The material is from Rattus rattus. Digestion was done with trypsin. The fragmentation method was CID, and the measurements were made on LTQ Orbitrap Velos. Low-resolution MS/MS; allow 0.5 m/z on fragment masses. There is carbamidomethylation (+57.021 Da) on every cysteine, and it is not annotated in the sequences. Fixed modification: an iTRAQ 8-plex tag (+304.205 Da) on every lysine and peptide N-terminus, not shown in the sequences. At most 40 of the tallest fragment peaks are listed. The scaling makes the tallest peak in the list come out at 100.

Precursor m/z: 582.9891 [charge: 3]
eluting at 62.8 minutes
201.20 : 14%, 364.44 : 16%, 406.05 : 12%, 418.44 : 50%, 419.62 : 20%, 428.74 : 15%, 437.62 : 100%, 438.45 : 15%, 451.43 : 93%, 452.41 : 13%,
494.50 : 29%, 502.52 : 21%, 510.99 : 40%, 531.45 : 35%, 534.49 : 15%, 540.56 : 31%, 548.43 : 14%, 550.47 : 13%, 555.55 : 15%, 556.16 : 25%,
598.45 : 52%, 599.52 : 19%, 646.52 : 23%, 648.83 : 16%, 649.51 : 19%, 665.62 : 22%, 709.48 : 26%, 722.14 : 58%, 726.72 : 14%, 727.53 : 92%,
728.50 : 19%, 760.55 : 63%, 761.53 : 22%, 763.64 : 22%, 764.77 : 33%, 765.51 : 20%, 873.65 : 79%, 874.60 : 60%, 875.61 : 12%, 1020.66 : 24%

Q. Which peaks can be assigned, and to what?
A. y1 = 451.43, y2 = 598.45, y3 = 727.53, y3 2+ = 364.44, y5 2+ = 494.50, y8 2+ = 665.62, b1 = 418.44, b2 = 531.45, b3 = 646.52, b4 = 760.55, b5 = 873.65, b5 2+ = 437.62, b6 = 1020.66, b6 2+ = 510.99, b8 2+ = 648.83, y3-H2O = 709.48, b1 13C = 419.62, y1 13C = 452.41, y2 13C = 599.52, y3 13C = 728.50, b4 13C = 761.53

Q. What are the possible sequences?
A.
* ILDNLM[+15.9949]EM[+15.9949]K, probability 99%

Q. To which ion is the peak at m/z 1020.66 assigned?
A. The peak at m/z 1020.66 is b6: the first 6 residues (ILDNLM), charge 1+.

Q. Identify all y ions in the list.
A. y1, y2, y3, y5 and y8.

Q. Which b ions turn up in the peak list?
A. b1, b2, b3, b4, b5, b6 and b8.

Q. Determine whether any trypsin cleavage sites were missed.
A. No missed cleavages.